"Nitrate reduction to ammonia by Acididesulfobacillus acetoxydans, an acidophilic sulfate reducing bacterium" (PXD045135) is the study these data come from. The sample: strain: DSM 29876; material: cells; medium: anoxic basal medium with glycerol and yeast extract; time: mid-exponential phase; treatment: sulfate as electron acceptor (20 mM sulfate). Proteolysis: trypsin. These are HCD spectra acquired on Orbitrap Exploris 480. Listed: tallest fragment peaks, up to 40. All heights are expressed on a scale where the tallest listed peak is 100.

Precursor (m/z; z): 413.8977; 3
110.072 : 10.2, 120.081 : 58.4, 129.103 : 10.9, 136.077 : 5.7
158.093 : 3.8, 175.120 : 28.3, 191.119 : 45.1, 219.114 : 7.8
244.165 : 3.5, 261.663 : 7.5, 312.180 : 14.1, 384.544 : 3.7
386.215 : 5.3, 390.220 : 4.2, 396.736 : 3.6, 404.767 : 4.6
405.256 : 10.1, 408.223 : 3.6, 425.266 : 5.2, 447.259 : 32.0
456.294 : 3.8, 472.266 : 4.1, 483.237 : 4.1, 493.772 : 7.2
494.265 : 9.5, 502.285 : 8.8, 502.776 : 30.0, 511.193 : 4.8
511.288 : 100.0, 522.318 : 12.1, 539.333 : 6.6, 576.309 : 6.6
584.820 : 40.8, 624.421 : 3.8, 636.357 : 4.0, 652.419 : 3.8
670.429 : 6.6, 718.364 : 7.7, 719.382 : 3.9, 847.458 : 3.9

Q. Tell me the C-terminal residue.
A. That is arginine (R).

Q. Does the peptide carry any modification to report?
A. No, nothing to report.

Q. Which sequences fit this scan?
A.
* AFQTRNPLHR 99%

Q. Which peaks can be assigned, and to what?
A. 175.120 = y1+, 312.180 = y2+, 425.266 = y3+, 522.318 = y4+, 261.663 = y4++, 636.357 = y5+, 396.736 = y6++, 447.259 = y7++, 511.288 = y8++, 584.820 = y9++, 390.220 = y9+++, 219.114 = b2+, 718.364 = b6+, 158.093 = y1-NH3+, 502.285 = y8-H2O++, 502.776 = y8-NH3++, 576.309 = y9-NH3++, 191.119 = a2+, 408.223 = prec-NH3+++, 386.215 = QTR internal, 110.072 = immonium H, 120.081 = immonium F